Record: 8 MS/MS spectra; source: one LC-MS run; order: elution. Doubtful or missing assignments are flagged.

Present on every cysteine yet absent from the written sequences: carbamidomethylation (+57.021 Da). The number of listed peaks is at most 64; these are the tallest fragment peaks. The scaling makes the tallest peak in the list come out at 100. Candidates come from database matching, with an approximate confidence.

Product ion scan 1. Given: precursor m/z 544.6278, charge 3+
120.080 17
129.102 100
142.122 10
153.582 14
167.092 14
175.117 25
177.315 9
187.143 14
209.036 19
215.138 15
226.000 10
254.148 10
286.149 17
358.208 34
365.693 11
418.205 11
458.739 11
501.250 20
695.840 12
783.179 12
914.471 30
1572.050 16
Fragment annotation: 914.47: y9 | 175.12: y1 | 501.25: y10++ | 120.08: F immonium | 695.84: y13++ | 418.21: y4 | 365.69: y7++
Interpretation: LKELFSPSPSKGEGR
Assignment confidence: 90%
Matched intensity: 29% | Protein match: site-specific DNA-methyltransferase (adenine-specific) (NITMOv2_1459, A0A0K2GA90)

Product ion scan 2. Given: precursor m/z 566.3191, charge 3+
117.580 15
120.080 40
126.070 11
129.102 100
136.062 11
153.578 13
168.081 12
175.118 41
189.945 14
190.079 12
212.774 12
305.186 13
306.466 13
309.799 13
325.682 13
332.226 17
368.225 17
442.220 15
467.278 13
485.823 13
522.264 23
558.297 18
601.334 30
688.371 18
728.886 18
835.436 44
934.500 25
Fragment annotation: 835.44: y7 | 175.12: y1 | 120.08: F immonium | 601.33: y5 | 934.50: y8 | 688.37: y6 | 325.68: b6++
Interpretation: LKVGDHLVFSPSNKR
Assignment confidence: 90%
Matched intensity: 36% | Protein match: sulfate adenylyltransferase (cysNC, A0A0K2G723)

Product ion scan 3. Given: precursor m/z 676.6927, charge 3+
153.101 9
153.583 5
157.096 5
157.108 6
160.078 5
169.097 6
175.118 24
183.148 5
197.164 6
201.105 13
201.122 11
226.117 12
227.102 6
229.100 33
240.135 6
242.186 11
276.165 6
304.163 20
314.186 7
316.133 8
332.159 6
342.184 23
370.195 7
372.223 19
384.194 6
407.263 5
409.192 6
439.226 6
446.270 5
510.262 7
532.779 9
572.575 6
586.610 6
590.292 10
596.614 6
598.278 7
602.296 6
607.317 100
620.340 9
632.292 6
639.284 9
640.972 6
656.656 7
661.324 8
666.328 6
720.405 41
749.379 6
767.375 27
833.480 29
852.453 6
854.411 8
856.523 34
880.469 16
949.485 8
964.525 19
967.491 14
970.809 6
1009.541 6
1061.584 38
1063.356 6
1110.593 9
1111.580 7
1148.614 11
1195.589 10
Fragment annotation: 607.32: y5 | 720.41: y6 | 1061.58: y9 | 229.10: int PM | 833.48: y7 | 767.38: b8 | 175.12: y1 | 342.18: int PMI | 304.16: y5++ | 964.53: y8 | 880.47: b9 | 967.49: b10 | 201.11: int PM-CO | 1148.61: y10 | 201.12: int IS | 1195.59: b12 | 590.29: y5-NH3 | 532.78: b11++ | 316.13: int SPM | 949.49: b10-H2O | 510.26: y4 | 332.16: int PAY | 749.38: b8-H2O | 169.10: int PA | 384.19: b8++ | 276.17: y2 | 157.11: y1-H2O | 439.23: y3 | 153.58: b3-NH3++ | 157.10: int GV
Interpretation: KHGNSSGVISPMILPAYTR
Assignment confidence: 99%
Matched intensity: 66% | Protein match: Succinate dehydrogenase/fumarate reductase, flavoprotein subunit (sdhA or nadB, A0A0K2G833)

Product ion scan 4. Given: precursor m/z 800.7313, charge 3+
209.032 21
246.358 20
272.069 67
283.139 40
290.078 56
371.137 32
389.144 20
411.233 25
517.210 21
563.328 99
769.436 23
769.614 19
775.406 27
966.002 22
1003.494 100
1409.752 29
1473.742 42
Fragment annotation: 1003.49: y8 | 563.33: y4 | 272.07: b2-H2O | 290.08: b2 | 1473.74: y12 | 283.14: int QPG | 371.14: b3-H2O | 1409.75: y12-CH4SO | 775.41: y6 | 411.23: int PGQK | 517.21: b4 | 389.14: b3
Interpretation: ECVQPGQKPM(ox)LIPMPDYRPK
Assignment confidence: 90%
Matched intensity: 84% | Protein match: Pyruvate:ferredoxin oxidoreductase delta subunit (PorD) (porD, A0A0K2G8I3)

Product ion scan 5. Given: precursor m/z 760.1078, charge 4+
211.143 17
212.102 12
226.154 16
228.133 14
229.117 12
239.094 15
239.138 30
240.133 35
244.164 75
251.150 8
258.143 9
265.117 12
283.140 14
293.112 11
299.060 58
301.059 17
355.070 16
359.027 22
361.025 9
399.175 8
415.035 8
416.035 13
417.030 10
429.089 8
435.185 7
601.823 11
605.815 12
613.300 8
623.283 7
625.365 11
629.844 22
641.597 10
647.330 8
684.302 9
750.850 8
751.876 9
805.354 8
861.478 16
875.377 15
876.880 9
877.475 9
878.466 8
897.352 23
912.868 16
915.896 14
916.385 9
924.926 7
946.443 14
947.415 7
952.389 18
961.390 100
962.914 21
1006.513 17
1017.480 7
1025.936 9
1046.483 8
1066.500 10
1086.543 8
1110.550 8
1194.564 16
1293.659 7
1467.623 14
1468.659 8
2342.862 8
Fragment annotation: 244.16: y2 | 226.15: y2-H2O | 875.38: b24+++ | 946.44: b9 | 625.37: y6 | 1046.48: y19++ | 435.19: b4 | 924.93: y16-H2O++
Interpretation: AAYEFGGHIPGAVHSTWHEYSDPNAVPK
Assignment confidence: 60%

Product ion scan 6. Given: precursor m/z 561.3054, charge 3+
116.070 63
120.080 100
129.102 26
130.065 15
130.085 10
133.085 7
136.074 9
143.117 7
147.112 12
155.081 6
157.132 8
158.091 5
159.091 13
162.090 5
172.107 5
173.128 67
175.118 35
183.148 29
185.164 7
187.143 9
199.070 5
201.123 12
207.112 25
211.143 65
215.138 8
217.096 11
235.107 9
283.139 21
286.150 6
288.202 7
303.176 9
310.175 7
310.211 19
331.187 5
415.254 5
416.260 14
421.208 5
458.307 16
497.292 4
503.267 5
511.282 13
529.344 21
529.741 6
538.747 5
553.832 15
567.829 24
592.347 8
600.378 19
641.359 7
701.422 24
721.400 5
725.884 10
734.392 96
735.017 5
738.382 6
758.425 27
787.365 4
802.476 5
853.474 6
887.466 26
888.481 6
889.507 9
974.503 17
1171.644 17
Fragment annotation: 120.08: F immonium | 734.39: b12++ | 116.07: y1 | 567.83: b9++ | 511.28: b8++ | 159.09: W immonium | 725.88: b12-NH3++ | 215.14: y2 | 641.36: b10++ | 721.40: b6-NH3
Interpretation: RRKPEAPWLFADVP
Assignment confidence: 90%
Matched intensity: 32% | Protein match: 3-isopropylmalate dehydratase small subunit (leuD, A0A0K2GJQ3)
Probably co-isolated: TVPLVPGQSTTALLQR (3+, m/z 560.99): 175.12: y1 | 201.12: b2 | 303.18: y2 | 416.26: y3 | 529.34: y4 | 600.38: y5 | 701.42: y6 | 802.48: y7 | 889.51: y8

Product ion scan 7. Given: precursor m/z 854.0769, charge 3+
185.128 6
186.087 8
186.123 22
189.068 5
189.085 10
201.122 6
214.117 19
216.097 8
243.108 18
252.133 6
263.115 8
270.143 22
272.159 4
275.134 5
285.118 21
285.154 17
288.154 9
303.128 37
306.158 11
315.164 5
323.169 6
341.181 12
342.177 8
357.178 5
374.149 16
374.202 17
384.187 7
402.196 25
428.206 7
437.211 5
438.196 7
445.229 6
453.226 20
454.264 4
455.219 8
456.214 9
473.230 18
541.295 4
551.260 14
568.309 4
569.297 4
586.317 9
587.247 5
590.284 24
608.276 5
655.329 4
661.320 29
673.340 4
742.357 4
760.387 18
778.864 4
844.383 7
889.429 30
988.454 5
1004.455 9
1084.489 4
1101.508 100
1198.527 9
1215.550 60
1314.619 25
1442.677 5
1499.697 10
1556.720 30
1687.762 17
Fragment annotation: 1101.51: y9 | 1215.55: y10 | 303.13: b3 | 889.43: y7 | 1556.72: y14 | 661.32: y5 | 1314.62: y11 | 402.20: b4 | 590.28: y4 | 186.12: int NV-CO | 270.14: int LSS-H2O | 285.12: b3-H2O | 453.23: y3 | 214.12: int NV | 760.39: b8 | 243.11: int GGQ | 473.23: b5 | 285.15: int NVA | 374.20: a4 | 1687.76: y15 | 374.15: int MGGQ | 551.26: y9++ | 306.16: y2 | 189.09: b2 | 1499.70: y13 | 586.32: b6 | 1198.53: y10-NH3 | 288.15: int LSS | 1004.46: y8 | 216.10: int TN | 342.18: int QVN | 455.22: b5-H2O | 186.09: int GQ | 844.38: y15++ | 384.19: b4-H2O | 185.13: int AL | 201.12: int LS | 275.13: a3 | 315.16: int TNV | 1442.68: y12 | 608.28: y10++ | 437.21: int EVAH | 189.07: int MG | 1084.49: y9-NH3 | 568.31: b6-H2O | 272.16: int ALS | 778.86: y14++
Interpretation: STNVALSSIMGGQVNPDEVAHFMR
Assignment confidence: 99%
Matched intensity: 88% | Protein match: Pyruvate:ferredoxin oxidoreductase alpha subunit (forA, A0A0K2G835)

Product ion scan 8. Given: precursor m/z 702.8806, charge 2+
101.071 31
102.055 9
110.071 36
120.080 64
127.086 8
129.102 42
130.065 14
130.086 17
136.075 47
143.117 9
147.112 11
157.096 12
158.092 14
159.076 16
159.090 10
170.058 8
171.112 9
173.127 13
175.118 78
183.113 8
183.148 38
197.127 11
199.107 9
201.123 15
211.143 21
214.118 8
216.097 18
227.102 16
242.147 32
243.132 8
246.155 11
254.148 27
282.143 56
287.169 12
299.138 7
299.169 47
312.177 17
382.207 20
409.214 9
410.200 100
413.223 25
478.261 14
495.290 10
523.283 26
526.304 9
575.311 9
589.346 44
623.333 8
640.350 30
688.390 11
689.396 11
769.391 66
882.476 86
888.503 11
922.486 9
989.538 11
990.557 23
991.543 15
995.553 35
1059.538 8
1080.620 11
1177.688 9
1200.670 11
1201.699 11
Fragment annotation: 410.20: b4 | 882.48: y7 | 175.12: y1 | 769.39: y6 | 282.14: b3 | 299.17: int GLQ | 110.07: H immonium | 995.55: y8 | 242.15: int LQ | 101.07: Q immonium | 640.35: y5 | 254.15: a3 | 523.28: b5 | 413.22: y3 | 382.21: a4 | 312.18: y2 | 158.09: y1-NH3 | 495.29: a5 | 143.12: int GL-CO | 171.11: int GL | 526.30: y4 | 102.06: E immonium | 243.13: int LE
Interpretation: (pyro)-QGLQILENLTHR
Assignment confidence: 99%
Matched intensity: 54% | Protein match: Glutamate synthase [NADPH] large chain (gltB, A0A0K2GHL8)

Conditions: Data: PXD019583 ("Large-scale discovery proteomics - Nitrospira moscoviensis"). The sample was obtained from Nitrospira moscoviensis. Experimental condition: run type: fraction series; strain: M-1; genome: NZ_CP011801.1; material: cells; medium: NOB mineral salts medium with nitrite; setting: membrane bioreactor, steady state; extract: soluble protein fraction, high pH reversed-phase fractionated; fraction: high pH fraction 6. Protease used: trypsin. Data acquired on Q Exactive.